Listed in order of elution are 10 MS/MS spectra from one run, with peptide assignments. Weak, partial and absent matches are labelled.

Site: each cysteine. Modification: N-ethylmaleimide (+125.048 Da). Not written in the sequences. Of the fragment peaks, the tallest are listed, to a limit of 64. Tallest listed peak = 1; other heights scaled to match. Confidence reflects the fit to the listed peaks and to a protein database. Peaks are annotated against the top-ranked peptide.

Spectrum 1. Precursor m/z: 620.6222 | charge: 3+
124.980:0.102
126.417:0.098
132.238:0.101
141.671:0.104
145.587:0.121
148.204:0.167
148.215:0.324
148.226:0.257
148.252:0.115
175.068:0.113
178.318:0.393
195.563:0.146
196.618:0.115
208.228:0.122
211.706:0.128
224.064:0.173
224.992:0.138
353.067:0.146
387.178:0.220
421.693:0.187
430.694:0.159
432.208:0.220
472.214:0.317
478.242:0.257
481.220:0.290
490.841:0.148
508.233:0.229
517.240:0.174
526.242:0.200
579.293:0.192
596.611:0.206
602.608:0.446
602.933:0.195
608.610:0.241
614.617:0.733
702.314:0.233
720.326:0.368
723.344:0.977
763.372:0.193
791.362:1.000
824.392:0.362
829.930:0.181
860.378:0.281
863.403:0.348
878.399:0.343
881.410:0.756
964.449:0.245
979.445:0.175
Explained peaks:
387.178 b8-H2O++
430.694 b9-H2O++
432.208 y9-H2O++
478.242 y4
481.220 b10-H2O++
526.242 y11-H2O++
579.293 y5
614.617 p-H2O+++
702.314 b7-H2O
720.326 b7
723.344 y7
763.372 a8
791.362 b8
824.392 y8
860.378 b9-H2O
863.403 y9-H2O
878.399 b9
881.410 y9
964.449 y10-H2O
979.445 b10
Proposed peptide: SRQSSSSASTGTGSTATMR
Estimated confidence: fairly confident, 90%

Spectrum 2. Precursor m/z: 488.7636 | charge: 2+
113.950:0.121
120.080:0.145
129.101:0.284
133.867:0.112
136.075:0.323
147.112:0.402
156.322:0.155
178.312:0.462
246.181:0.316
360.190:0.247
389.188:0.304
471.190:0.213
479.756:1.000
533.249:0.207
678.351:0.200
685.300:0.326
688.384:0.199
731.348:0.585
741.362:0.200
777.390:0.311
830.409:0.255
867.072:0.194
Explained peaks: nothing assigned
Proposed peptide: no peptide assigned

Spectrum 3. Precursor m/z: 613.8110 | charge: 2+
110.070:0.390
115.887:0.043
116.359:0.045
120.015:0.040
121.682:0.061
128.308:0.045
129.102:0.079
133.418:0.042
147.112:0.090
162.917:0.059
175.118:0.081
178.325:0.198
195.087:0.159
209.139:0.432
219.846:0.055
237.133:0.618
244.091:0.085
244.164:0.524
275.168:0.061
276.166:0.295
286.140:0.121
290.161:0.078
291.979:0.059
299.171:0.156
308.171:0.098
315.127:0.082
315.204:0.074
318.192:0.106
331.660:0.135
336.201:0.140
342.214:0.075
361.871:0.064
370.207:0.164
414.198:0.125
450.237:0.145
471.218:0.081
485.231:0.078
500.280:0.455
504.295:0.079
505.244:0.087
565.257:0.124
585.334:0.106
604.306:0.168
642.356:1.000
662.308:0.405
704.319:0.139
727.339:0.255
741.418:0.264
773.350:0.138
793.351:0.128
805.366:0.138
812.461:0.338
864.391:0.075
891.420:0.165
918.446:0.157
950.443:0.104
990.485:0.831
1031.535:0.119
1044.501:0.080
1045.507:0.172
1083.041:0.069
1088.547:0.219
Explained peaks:
110.070 immonium H
129.102 y1-H2O
147.112 y1
209.139 a2
237.133 b2
318.192 b3-H2O
336.201 b3
500.280 y5
505.244 b9++
727.339 b6
891.420 y8
990.485 y9
Proposed peptide: HVVFEDPNAAK
Estimated confidence: leaning, 70%
Probable co-eluting peptide: HGLLTPESDTR, 2+, precursor 613.31. Ions: y1 175.118, b2 195.087, y2 276.166, b3 308.171, y6 704.319, y7 805.366, y8 918.446, y9 1031.535, y10 1088.547

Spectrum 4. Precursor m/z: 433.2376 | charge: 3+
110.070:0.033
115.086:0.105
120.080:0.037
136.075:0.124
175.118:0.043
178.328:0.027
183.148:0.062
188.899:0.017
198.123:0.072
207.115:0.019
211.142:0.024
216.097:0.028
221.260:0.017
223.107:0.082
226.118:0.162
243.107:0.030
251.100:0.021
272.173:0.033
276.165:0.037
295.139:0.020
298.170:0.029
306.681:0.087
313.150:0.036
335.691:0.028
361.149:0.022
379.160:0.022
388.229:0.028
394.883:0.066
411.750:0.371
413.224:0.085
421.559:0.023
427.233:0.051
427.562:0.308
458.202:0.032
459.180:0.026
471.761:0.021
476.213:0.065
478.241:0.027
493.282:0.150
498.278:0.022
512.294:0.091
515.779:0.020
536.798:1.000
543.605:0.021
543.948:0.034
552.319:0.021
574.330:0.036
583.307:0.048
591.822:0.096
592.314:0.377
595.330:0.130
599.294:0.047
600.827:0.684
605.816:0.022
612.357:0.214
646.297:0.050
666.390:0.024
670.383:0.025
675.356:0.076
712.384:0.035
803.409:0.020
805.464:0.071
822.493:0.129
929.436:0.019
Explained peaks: nothing assigned
Proposed peptide: no confident match

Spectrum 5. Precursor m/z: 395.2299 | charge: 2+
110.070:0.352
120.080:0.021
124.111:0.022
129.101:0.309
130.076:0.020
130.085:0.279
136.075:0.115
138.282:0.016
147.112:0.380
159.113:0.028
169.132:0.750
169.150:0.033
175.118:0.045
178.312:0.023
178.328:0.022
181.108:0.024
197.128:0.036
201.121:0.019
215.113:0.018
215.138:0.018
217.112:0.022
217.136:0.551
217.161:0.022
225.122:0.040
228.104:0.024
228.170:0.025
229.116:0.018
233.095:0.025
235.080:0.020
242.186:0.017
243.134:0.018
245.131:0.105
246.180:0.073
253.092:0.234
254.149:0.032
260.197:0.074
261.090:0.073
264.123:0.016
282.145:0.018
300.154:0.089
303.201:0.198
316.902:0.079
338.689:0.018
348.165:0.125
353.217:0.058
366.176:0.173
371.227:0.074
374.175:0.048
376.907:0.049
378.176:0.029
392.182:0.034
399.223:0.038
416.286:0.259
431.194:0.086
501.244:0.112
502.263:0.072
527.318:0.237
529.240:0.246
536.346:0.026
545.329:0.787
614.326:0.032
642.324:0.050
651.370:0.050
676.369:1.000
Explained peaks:
129.101 y1-H2O
130.085 y1-NH3
147.112 y1
215.138 internal EL-CO
217.136 a2
225.122 internal EL-H2O
228.170 y2-H2O
233.095 internal ME-CO
243.134 internal EL
245.131 b2
246.180 y2
261.090 internal ME
282.145 internal ELG-H2O
300.154 internal ELG
303.201 y3
338.689 y6++
374.175 b3
399.223 internal ELGV
416.286 y4
431.194 internal MELG
527.318 y5-H2O
545.329 y5
676.369 y6
Proposed peptide: LMELGVK
Estimated confidence: fairly confident, 90%

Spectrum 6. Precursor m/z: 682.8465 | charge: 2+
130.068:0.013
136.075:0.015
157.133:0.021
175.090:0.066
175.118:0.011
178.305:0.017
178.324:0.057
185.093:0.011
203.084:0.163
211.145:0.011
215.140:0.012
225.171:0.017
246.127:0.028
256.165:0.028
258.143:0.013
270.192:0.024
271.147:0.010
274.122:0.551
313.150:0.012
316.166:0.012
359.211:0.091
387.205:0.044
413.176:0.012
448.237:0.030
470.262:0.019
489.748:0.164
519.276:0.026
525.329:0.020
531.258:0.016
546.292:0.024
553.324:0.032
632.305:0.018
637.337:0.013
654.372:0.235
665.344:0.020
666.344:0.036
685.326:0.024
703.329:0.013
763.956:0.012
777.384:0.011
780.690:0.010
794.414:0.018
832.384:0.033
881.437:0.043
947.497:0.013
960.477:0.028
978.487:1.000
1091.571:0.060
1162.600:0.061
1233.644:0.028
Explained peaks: nothing assigned
Proposed peptide: no reliable match

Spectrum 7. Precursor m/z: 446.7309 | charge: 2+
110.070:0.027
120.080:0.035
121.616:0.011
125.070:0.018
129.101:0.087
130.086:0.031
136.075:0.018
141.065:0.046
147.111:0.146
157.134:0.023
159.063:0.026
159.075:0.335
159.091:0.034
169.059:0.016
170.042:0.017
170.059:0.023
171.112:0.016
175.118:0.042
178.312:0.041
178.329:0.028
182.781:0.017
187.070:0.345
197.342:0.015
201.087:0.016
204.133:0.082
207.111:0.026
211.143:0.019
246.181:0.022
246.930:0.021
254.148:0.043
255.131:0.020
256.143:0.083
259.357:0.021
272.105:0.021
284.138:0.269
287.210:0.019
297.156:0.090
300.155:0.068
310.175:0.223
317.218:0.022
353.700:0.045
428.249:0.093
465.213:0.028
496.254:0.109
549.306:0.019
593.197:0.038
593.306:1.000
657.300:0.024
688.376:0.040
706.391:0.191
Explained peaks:
129.101 y1-H2O
130.086 y1-NH3
136.075 immonium Y
147.111 y1
159.075 a2
159.091 immonium W
169.059 b2-H2O
187.070 b2
211.143 internal LP
256.143 internal PW-CO
284.138 internal PW
297.156 y4++
300.155 b3
310.175 y2
353.700 y5++
496.254 y3
593.306 y4
706.391 y5
Proposed peptide: DALPWYK
Estimated confidence: leaning, 80%

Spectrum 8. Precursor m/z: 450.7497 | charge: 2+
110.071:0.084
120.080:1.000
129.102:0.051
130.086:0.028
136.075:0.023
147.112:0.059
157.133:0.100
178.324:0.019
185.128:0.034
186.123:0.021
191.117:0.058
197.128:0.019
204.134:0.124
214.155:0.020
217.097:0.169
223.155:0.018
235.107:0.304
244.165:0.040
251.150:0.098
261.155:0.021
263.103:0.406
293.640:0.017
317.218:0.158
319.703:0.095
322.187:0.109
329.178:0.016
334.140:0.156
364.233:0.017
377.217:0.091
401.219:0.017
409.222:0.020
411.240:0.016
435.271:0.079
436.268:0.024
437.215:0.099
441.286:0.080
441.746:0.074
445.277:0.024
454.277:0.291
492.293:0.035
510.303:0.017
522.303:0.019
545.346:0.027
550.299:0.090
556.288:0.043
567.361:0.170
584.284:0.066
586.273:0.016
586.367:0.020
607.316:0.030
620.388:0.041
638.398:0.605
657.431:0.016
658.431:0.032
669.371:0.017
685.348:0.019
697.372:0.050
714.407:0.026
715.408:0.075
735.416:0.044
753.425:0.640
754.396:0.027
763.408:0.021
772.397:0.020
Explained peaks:
110.071 immonium H
120.080 immonium F
129.102 y1-H2O
130.086 y1-NH3
147.112 y1
157.133 a2
185.128 b2
186.123 y2-H2O
204.134 y2
317.218 y3
409.222 a4
437.215 b4
441.746 p-H2O++
556.288 a5
584.284 b5
669.371 a6
697.372 b6
754.396 b7
Proposed peptide: LADHFLGK
Estimated confidence: tentative, 50%

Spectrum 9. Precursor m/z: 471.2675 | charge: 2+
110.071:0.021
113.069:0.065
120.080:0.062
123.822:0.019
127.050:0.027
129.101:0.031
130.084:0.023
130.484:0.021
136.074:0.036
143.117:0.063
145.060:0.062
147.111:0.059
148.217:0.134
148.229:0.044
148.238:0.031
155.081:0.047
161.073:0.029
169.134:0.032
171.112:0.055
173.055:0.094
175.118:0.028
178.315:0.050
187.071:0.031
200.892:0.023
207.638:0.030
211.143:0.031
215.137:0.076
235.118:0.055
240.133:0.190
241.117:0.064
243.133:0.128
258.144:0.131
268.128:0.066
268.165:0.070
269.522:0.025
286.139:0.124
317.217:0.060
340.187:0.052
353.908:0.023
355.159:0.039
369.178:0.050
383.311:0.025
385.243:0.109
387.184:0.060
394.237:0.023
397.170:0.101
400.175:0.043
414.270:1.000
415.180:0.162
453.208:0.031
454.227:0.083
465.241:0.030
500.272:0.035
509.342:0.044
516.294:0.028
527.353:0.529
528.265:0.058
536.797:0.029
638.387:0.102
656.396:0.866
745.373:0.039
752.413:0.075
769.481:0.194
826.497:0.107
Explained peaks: nothing assigned
Proposed peptide: unidentified

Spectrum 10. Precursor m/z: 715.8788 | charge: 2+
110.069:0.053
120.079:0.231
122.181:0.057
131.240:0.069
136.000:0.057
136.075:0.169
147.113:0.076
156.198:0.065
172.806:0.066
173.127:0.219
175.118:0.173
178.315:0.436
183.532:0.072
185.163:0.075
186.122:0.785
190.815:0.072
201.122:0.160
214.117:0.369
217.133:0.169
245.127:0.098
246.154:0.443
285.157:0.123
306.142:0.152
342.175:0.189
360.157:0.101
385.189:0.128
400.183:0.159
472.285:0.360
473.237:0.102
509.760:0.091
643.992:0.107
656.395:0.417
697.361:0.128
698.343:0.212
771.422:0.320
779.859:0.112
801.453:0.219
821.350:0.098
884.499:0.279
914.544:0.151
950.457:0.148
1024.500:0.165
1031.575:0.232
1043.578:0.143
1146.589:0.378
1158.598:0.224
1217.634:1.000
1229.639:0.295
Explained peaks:
120.079 immonium F
147.113 y1
186.122 a2
201.122 y2-NH3
214.117 b2
285.157 b3
400.183 b4
473.237 internal FIDP
656.395 y6
771.422 y7
884.499 y8
1031.575 y9
1146.589 y10
1217.634 y11
Proposed peptide: NVADFIDPDILAK
Estimated confidence: confident, 99%

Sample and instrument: Organisms in this study: Yarrowia lipolytica and Rhodotorula toruloides. The sample: strain: IFO0880; material: cells; method: label-free data-dependent acquisition, Orbitrap Fusion Lumos. Digested with trypsin. These are HCD spectra.